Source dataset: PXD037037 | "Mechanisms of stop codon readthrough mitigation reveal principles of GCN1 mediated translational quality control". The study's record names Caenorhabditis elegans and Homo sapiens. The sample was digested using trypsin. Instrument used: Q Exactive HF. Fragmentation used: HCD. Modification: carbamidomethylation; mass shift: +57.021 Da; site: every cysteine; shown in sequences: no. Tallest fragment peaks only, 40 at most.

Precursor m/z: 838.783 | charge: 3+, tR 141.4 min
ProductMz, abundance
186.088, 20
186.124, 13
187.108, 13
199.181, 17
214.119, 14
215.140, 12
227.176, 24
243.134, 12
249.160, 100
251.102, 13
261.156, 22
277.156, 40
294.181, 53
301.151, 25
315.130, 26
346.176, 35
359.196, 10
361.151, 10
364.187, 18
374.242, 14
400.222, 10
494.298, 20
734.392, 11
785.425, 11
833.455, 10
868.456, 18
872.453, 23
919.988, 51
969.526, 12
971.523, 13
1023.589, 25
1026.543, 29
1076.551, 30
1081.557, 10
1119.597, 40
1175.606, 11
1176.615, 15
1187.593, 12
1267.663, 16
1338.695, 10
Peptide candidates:
#1 LYSVNVPLRDGITDVSYQSIFK	99%
Molecular formula: C115H180N28O35
Bond coverage: 11 of 21
From protein: Histone deacetylase 1 (hda-1, O17695)
Residues: 225-246
Species: Caenorhabditis elegans
Stretches of unproven order: L1-Y2, P7-I12, T13-D14, Y17-Q18, S19-I20, F21-K22
Ions assigned:
* 249.160 = a2+
* 294.181 = y2+
* 919.988 = y16++
* 277.156 = b2+
* 1119.597 = y20++
* 346.176 = b3-H2O+
* 1026.543 = y18++
* 301.151 = int(SVN)
* 872.453 = y7+
* 494.298 = y4+
* 364.187 = b3+
* 214.119 = int(VN)
* 251.102 = int(YS)
* 971.523 = y8+
* 186.124 = int(VN-CO)
* 187.108 = int(SV)
* 215.140 = int(IT)
* 1187.593 = y10+
* 969.526 = y17++
* 1175.606 = b21-H2O++
* 785.425 = y6+
* 400.222 = int(SVNV)